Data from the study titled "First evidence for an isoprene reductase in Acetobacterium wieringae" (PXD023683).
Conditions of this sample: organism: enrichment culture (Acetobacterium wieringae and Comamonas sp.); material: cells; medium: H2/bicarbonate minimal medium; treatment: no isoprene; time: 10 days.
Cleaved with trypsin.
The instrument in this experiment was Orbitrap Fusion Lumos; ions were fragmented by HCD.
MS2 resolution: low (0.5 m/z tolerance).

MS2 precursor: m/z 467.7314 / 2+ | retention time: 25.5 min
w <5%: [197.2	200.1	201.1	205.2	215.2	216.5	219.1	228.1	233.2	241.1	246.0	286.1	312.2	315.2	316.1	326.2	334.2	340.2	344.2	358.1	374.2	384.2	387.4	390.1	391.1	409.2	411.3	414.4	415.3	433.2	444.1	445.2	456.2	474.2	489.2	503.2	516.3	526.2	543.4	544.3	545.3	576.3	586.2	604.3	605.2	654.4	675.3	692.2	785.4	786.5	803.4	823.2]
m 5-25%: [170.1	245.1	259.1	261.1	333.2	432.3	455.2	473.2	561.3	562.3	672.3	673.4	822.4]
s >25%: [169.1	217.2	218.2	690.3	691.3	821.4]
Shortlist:
  LMEEVDAK | very strong, 99%
PTMs: none
Molecular formula: C39H67N9O15S
Theoretical neutral mass: 933.4477 Da
Share of listed intensity explained: 64%
Bond coverage: 5 of 7
Precursor neutral mass: 933.448 Da
Stretches of unproven order: D6-K8
Ion assignments:
- 200.1: y2-H2O
- 217.2: a2
- 245.1: b2
- 315.2: y3-H2O
- 333.2: y3
- 411.3: y7++
- 432.3: y4
- 433.2: y4 isotope
- 543.4: y5-H2O
- 544.3: y5-NH3
- 545.3: y5-NH3 isotope
- 561.3: y5
- 562.3: y5 isotope
- 672.3: y6-H2O
- 690.3: y6
- 691.3: y6 isotope
- 821.4: y7
- 822.4: y7 isotope